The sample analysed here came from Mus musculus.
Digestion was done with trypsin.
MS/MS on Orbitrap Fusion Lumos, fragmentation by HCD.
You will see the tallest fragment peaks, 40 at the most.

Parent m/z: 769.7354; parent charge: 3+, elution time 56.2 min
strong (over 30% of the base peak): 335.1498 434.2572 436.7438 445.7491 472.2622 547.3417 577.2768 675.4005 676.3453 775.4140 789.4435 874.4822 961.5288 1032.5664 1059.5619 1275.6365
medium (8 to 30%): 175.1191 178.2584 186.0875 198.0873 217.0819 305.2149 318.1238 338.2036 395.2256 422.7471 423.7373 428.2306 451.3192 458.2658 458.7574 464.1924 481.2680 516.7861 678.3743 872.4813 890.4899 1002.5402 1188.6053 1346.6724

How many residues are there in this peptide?
The peptide has 18 residues.

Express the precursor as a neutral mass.
By the relation M = (m/z − 1.00728) × 3, M is 2306.184 Da.

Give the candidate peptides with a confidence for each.
[TMTpro]-ELQNTAASEGQVVVLEC[Carbamidomethyl]R (0.99)

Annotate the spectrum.
y1 175.1191, internal-GQ 186.0875, internal-SE 217.0819, cleaved tag 305.2149, y2-NH3 318.1238, y2 335.1498, b1 434.2572, y3 464.1924, b2 547.3417, y4 577.2768, b3 675.4005, y5 676.3453, y6 775.4140, b4 789.4435, b5-H2O 872.4813, y7 874.4822, b5 890.4899, b6 961.5288, y8 1002.5402, b7 1032.5664, y9 1059.5619, y10 1188.6053, y11 1275.6365, y12 1346.6724

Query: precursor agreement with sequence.
Theory gives m/z 769.7360; the error is then -0.7 ppm.

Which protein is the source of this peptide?
Palladin (Palld, Q9ET54), residues 453 to 470.

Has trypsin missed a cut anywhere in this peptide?
It has none.